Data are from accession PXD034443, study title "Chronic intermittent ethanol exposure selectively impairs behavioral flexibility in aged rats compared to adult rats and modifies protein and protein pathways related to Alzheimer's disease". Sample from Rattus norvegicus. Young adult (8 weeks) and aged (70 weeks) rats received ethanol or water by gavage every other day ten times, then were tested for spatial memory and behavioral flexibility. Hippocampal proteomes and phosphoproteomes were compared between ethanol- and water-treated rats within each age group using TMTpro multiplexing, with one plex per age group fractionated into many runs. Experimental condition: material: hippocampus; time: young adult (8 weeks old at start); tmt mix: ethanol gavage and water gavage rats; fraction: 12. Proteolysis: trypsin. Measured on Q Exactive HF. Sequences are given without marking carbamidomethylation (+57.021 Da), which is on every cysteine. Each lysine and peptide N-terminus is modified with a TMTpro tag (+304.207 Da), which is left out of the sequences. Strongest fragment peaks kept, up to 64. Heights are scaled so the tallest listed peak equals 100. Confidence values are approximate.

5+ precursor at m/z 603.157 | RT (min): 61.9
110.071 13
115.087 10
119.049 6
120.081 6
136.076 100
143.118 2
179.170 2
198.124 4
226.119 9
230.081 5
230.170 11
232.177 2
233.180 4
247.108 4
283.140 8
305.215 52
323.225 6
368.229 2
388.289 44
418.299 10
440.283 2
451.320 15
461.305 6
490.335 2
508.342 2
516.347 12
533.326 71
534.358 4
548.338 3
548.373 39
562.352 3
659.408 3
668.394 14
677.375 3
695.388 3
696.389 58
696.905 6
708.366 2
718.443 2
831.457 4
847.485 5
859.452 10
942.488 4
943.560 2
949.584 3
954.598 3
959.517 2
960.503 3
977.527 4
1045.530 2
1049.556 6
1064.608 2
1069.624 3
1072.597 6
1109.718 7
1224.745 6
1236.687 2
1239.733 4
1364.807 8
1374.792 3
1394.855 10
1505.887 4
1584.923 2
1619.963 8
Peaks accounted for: 451.320 = y1 | 548.373 = y2 | 1109.718 = y4 | 1224.745 = y5 | 1394.855 = y7 | 1619.963 = y9 | 718.443 = y11^3 | 418.299 = b1 | 533.326 = b2 | 696.389 = b3 | 859.452 = b4 | 960.503 = b5 | 696.905 = b6^2 | 659.408 = y3-H2O | 1505.887 = y8-NH3 | 942.488 = b5-H2O | 1374.792 = b6-H2O | 668.394 = a3 | 831.457 = a4 | 198.124 = int(PQ-CO) | 226.119 = int(PQ) | 283.140 = int(PQG) | 516.347 = int(TK-H2O) | 534.358 = int(TK) | 548.338 = int(DK) | 562.352 = int(KE) | 677.375 = int(DKE) | 943.560 = int(PQGLDK) | 136.076 = imm Y | 305.215 = intact tag
Suggested sequence: LDYYTKPQGLDKEPK (prob. 99%)
Chemical formula: C114[13C]28H227N23[15N]8O38
Theoretical neutral mass: 3010.7485 Da
Share of listed intensity explained: 72%
Bond coverage: 11 of 14
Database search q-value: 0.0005
Source protein: Ankyrin repeat and MYND domain containing 2 (Ankmy2, A0ABK0LW01)
Protein positions: 205-219
Order not shown by the fragments: P7-Q8, G9-L10, K12-E13